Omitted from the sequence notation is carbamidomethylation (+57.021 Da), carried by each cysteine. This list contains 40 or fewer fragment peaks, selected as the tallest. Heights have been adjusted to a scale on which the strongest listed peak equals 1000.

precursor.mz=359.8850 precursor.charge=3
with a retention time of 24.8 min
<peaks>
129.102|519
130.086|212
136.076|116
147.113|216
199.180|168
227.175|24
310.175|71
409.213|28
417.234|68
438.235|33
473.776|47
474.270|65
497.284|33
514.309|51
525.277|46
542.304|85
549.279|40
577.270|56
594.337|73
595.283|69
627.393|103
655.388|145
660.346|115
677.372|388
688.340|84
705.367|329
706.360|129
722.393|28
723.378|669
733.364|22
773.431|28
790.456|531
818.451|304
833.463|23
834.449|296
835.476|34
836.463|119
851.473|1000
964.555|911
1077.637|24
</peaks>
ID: ILKERGAYK
Certainty: 99%
Modifications: none
Calculated monoisotopic mass: 1076.6342 Da
Error: -1.0 ppm
Share of listed intensity explained: 67%
Bond coverage: 7 of 8
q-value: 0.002
Protein match: Phosphoribosyl pyrophosphate synthase-associated protein 1 (PRPSAP1, Q14558)
Residues: 271-279
Taxon: Homo sapiens
Order not fixed by the main ion series: G6-A7
Fragment assignments:
y7: 851.473
y8: 964.555
y6: 723.378
y1-H2O: 129.102
y6-H2O: 705.367
y7-NH3: 834.449
y1: 147.113
y1-NH3: 130.086
a2: 199.180
imm(Y): 136.076
y5: 594.337
y2: 310.175
y7-H2O++: 417.234
y8-NH3++: 474.270
y8-H2O++: 473.776
y4: 438.235
b2: 227.175
prec: 1077.637
y7-H2O: 833.463

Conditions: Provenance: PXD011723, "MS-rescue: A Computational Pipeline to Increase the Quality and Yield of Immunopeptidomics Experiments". The analysed material came from Homo sapiens. Conditions of this sample: strain: Jurkat; material: cells; health: T-cell acute lymphoblastic leukemia; treatment: lysis with sodium deoxycholate; dose: 0.25% (w/v); extract: HLA class I immunoprecipitation (W6/32); fraction: pooled odd fractions. Peptides analyzed as is, no protease digest. The data come from Orbitrap Fusion Lumos.